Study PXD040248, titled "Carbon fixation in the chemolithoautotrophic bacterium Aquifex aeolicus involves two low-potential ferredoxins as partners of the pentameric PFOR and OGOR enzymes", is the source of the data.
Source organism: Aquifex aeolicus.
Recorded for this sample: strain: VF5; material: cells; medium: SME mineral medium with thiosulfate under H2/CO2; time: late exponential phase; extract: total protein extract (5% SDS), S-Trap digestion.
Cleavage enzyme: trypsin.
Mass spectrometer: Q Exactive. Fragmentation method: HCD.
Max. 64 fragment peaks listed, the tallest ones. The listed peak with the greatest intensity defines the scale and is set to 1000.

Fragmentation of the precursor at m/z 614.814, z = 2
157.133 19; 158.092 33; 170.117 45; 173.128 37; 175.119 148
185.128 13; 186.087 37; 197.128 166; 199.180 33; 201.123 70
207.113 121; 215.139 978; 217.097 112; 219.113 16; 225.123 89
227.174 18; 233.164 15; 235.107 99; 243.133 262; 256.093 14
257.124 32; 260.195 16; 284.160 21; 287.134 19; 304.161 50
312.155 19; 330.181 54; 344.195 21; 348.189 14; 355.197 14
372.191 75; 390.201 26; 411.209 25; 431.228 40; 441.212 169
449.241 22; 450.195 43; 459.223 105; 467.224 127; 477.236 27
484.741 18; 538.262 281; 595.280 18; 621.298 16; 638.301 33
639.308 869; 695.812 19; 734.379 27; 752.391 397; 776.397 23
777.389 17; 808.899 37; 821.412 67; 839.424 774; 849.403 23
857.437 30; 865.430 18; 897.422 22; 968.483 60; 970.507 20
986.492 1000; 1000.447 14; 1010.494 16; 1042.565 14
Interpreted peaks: y1 +R (175.119), y2 +E (304.161), y3 +Y (467.224), y4 +A (538.262), y5 +T (639.308), y6 +L (752.391), y7 +S (839.424), y8 +F (986.492), b2 +EI (243.133), b3 +F (390.201), b4 +S (477.236), y1-NH3 (158.092), y2-NH3 (287.134), y3-NH3 (450.195), y5-H2O (621.298), y6-H2O (734.379), y7-H2O (821.412), y7-H2O++ (411.209), y8-H2O (968.483), y8-H2O++ (484.741), b2-H2O (225.123), b3-H2O (372.191), b4-H2O (459.223), a2 (215.139), a4 (449.241), SL-CO internal (173.128), SL internal (201.123), FS-CO internal (207.113), FS-H2O internal (217.097), FS internal (235.107), IFS-H2O internal (330.181), IFS internal (348.189)
First choice: EIFSLTAYER (0.99)
PTMs: none
Formula: C56H85N13O18
Theoretical neutral mass: 1227.6136 Da
From protein: Aldehyde dehydrogenase (aldH1, O66573)
Protein positions: 54-63
Organism: Aquifex aeolicus
Neutral mass: 1227.613 Da